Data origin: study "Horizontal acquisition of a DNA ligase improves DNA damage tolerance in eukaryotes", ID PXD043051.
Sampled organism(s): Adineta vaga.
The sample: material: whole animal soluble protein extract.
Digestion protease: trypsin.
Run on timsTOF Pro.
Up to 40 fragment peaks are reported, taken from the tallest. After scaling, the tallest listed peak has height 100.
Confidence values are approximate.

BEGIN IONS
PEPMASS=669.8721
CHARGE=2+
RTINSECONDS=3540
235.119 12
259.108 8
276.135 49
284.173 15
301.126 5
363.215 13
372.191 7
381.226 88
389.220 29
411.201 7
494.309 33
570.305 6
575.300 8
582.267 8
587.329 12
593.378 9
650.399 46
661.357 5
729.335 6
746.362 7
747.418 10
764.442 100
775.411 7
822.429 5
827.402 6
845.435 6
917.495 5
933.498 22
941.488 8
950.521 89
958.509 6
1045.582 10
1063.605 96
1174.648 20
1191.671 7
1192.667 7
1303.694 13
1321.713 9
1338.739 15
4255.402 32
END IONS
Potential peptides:
* FQLWNGVLPHK - 99%
PTMs: none | Molecular formula: C65H95N17O14 | Calculated mass: 1337.7244 Da | Intensity explained: 85% | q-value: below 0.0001 | Order not shown by the fragments: H10-K11
Fragment ions:
  764.442 y7
  1063.605 y9
  950.521 y8
  381.226 y3
  276.135 b2
  650.399 y6
  494.309 y4
  389.220 b3
  933.498 y8-NH3
  1174.648 y10-NH3
  1338.739 precursor
  284.173 y2
  363.215 y3-H2O
  235.119 PH internal
  747.418 y7-NH3
  593.378 y5
  941.488 b8-NH3
  575.300 b4
  259.108 b2-NH3
  1192.667 y10 iso1
  746.362 b6
  1191.671 y10
  372.191 b3-NH3
  845.435 b7
  958.509 b8
  729.335 b6-NH3
  661.357 precursor-NH3²⁺